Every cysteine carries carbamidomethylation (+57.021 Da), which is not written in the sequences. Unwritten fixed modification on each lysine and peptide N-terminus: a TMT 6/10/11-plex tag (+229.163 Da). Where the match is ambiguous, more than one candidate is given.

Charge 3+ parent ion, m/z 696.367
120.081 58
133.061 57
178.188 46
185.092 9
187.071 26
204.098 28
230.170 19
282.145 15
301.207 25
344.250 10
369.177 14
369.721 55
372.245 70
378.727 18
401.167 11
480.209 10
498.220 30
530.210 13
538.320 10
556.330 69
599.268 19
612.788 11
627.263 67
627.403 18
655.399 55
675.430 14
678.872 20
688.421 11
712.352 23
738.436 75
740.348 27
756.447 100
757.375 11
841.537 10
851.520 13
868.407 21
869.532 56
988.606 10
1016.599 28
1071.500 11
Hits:
1) AAPSVTLFPPSSEELQAN, probability 99%
Molecular formula: C90[13C]4H148N21[15N]O31 | Monoisotopic mass: 2086.0785 Da | Bond coverage: 9 of 17 | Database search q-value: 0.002 | Precursor neutral mass: 2086.079 Da | Peptide ends: one end was not made by the enzyme
Peaks accounted for:
| m/z | ion |
|---|---|
| 120.081 | immonium F |
| 133.061 | y1 |
| 185.092 | internal PS |
| 187.071 | y2-NH3 |
| 204.098 | y2 |
| 230.170 | cleaved tag |
| 282.145 | internal PPS |
| 301.207 | b1 |
| 344.250 | a2 |
| 369.177 | internal PPSS |
| 372.245 | b2 |
| 401.167 | internal PSSE |
| 498.220 | internal PPSSE |
| 530.210 | internal PSSEE |
| 538.320 | b4-H2O |
| 556.330 | b4 |
| 627.263 | internal PPSSEE |
| 627.403 | a5 |
| 655.399 | b5 |
| 738.436 | b6-H2O |
| 756.447 | b6 |
| 841.537 | a7 |
| 851.520 | b7-H2O |
| 869.532 | b7 |
| 988.606 | a8 |
| 1016.599 | b8 |
| 1071.500 | y10 |

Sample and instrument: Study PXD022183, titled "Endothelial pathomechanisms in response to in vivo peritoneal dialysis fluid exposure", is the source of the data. The analysed material came from Homo sapiens. Enzyme: trypsin. The spectra come from Q Exactive, and fragmentation was by HCD.